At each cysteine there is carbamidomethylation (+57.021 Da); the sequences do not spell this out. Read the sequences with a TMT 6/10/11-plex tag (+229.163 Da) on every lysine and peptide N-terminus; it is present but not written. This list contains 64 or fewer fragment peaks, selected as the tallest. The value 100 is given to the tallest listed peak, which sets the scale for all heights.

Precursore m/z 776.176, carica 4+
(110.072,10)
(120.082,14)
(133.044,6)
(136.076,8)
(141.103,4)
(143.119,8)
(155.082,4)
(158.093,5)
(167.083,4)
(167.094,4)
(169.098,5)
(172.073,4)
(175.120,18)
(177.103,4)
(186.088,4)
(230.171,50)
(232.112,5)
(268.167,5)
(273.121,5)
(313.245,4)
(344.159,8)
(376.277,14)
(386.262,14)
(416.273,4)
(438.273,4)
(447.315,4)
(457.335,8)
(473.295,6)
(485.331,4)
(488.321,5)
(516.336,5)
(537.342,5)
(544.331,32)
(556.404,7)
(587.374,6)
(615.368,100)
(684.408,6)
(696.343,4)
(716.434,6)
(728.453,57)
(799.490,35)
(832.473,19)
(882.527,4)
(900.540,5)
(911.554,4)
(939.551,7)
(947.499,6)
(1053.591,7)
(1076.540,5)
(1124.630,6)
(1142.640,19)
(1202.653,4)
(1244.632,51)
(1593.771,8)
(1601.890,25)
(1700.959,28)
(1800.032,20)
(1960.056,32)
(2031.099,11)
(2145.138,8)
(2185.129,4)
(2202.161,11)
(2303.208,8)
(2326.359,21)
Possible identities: {"SVGAALATGNACVVKPAEDACLSLLR": "99%"}
PTMs: only the fixed ones
Molecular formula: C127[13C]8H231N35[15N]2O41S2
Intensity explained: 80%
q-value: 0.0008
Protein match: Aldehyde dehydrogenase family protein (H16_A0745, Q0KDM8)
Measured neutral mass: 3100.675 Da
Order taken from the database: S1-V2, P16-A17, A20-L22, S23-L25
Identified fragments:
ion	m/z
b5	615.368
b6	728.453
y11	1244.632
whole tag	230.171
b7	799.490
y15	1960.056
b4	544.331
y13	1700.959
y12	1601.890
y14	1800.032
y7	832.473
b11	1142.640
y1	175.120
y18	2202.161
y16	2031.099
y17	2145.138
internal ATGN	344.159
y19	2303.208
internal VK	457.335
internal VVK	556.404
b10-H2O	1053.591
b9-H2O	939.551
b3	473.295
internal CVVK	716.434
C(cam) immonium	133.044
y8	947.499
a5	587.374
b11-H2O	1124.630
internal PA	169.098
internal TGN	273.121
y4	488.321
y1-NH3	158.093
y9	1076.540
b8	900.540
a4	516.336
internal GN	172.073
internal NA	186.088
b2	416.273
y18-NH3	2185.129
b8-H2O	882.527
internal PA-CO	141.103

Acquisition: The biological material was derived from Cupriavidus necator H16. Protease: trypsin. Acquisition was done on Q Exactive. These are deconvoluted peaks, so an ion of higher charge, the precursor included, can appear at its 1+ m/z.